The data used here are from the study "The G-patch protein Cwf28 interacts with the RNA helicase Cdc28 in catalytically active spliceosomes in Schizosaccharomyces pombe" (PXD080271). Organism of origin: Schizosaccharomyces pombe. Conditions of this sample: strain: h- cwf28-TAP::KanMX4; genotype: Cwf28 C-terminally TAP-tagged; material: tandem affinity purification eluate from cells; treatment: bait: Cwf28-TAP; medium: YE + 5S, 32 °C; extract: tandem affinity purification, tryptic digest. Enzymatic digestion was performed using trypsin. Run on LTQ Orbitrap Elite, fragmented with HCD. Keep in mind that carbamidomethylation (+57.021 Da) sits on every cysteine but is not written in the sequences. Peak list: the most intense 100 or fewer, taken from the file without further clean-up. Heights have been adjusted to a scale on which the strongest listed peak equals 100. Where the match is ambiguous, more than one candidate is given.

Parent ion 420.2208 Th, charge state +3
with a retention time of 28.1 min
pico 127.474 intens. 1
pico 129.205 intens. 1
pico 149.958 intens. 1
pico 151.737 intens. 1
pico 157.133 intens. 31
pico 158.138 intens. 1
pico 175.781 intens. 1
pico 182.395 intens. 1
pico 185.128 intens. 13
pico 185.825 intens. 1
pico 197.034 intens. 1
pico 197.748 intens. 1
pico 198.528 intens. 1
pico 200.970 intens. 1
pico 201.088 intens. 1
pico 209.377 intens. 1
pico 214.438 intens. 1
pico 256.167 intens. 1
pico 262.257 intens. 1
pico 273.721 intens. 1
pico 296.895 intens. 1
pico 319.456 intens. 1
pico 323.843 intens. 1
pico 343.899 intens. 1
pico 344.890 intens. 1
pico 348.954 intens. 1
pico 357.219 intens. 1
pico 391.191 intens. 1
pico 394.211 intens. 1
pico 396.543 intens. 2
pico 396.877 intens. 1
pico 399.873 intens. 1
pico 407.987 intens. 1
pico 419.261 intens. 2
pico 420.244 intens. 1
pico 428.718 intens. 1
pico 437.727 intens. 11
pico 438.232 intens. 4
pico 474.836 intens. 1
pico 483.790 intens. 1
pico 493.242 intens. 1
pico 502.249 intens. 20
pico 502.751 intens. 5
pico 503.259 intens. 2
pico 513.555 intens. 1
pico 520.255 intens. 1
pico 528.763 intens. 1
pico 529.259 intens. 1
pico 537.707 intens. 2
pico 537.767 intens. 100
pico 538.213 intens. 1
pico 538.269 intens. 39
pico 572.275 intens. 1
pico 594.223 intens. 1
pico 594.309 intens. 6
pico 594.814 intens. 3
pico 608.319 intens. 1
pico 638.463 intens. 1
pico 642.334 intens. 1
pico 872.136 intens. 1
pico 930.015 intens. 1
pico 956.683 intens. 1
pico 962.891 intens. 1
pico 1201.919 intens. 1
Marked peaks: a2 157.133, a2 isotope 158.138, b2 185.128, internal-AE 201.088, b3 256.167, y7++ 394.211, y11+++ 396.543, y11+++ isotope 396.877, y8-H2O++ 428.718, y8++ 437.727, y8++ isotope 438.232, y9-H2O++ 493.242, y9++ 502.249, y9++ isotope 502.751, y10-H2O++ 528.763, y10++ 537.767, y10++ isotope 538.269, y11++ 594.309, y11++ isotope 594.814, y6-NH3 642.334
Peptide call: ALAESQRPSSGR - good, 90%
Modifications: none
Precursor error: -1.6 ppm
Protein: Eukaryotic translation initiation factor 4 gamma (tif471, Q10475)
Species: Schizosaccharomyces pombe
Order not fixed by the main ion series: Q6-R12